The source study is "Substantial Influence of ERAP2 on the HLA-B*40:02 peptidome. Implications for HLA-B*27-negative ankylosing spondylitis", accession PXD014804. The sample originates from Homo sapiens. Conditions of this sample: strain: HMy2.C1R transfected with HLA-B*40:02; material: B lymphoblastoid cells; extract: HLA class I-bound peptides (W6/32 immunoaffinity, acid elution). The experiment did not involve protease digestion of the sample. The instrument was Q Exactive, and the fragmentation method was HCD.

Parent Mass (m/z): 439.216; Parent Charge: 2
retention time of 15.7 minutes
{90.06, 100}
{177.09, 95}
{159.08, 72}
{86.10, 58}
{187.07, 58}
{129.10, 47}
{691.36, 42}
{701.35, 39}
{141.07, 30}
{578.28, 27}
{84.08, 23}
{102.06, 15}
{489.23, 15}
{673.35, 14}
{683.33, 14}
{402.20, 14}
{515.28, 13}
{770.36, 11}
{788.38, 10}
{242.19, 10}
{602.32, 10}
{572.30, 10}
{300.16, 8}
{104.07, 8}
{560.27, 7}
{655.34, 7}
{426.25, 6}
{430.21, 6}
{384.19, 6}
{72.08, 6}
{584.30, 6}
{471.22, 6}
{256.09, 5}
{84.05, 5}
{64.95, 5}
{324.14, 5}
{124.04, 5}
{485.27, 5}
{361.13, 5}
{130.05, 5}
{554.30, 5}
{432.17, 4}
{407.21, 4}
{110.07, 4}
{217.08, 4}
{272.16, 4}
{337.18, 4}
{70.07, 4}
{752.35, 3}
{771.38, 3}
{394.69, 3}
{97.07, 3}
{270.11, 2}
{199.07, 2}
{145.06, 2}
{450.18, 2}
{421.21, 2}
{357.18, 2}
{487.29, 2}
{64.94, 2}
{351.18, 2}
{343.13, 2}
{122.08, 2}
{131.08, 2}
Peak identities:
90.06 y1
177.09 y2
450.18 y5
578.28 y6
691.36 y7
187.07 b2
300.16 b3
485.27 b5
572.30 b6
701.35 b7
351.18 b7++
788.38 b8
394.69 b8++
432.17 y5-H2O
560.27 y6-H2O
673.35 y7-H2O
337.18 y7-H2O++
554.30 b6-H2O
683.33 b7-H2O
770.36 b8-H2O
159.08 a2
272.16 a3
430.21 prec-H2O++
145.06 int. GS
199.07 int. SE-H2O
217.08 int. SE
242.19 int. IK
361.13 int. GSES
402.20 int. KGSE
84.05 immonium E-H2O
84.08 immonium K-NH3
86.10 immonium L/I
102.06 immonium E
First choice: GEIKGSESA (very high, 99%)
Chemical formula: C35H60N10O16 | Calculated mass: 876.4189 Da | Intensity explained: 76% | Backbone bonds with an ion: 7 of 8 | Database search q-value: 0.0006 | Protein's organism: Homo sapiens | Measured neutral mass: 876.417 Da | Residues whose order the peaks leave open: G1-E2